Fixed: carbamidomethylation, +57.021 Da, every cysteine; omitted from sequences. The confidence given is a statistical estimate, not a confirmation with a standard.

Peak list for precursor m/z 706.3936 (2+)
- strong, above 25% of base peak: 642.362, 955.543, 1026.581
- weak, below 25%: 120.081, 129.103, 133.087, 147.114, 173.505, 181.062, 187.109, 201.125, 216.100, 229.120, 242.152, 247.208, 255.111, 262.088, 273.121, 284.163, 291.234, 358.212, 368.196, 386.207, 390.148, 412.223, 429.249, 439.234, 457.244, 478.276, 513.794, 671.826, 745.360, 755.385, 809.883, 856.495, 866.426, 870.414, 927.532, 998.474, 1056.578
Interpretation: SGAGLAPLGFSHGLK
Match confidence: very likely
Modifications: none
Elemental formula: C64H102N18O18
Explained intensity: 56%
Bond coverage: 5 of 14
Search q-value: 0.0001
Precursor neutral mass: 1410.773 Da
Fragment annotation: 147.114 = y1, 955.543 = y9, 478.276 = y9 2+, 1026.581 = y10, 513.794 = y10 2+, 216.100 = b3, 273.121 = b4, 386.207 = b5, 457.244 = b6, 129.103 = y1-H2O, 255.111 = b4-H2O, 368.196 = b5-H2O, 439.234 = b6-H2O, 358.212 = a5, 429.249 = a6, 242.152 = AGL internal, 120.081 = immonium F

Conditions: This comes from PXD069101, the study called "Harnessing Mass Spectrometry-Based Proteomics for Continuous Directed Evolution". The specimen is from Saccharomyces cerevisiae. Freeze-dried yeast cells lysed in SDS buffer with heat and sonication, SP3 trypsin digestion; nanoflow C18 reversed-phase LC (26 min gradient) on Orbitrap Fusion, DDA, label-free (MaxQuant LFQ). Recorded for this sample: method: nano C18 LC, Orbitrap Fusion DDA, label-free. The digestion used trypsin. Fragmented using HCD.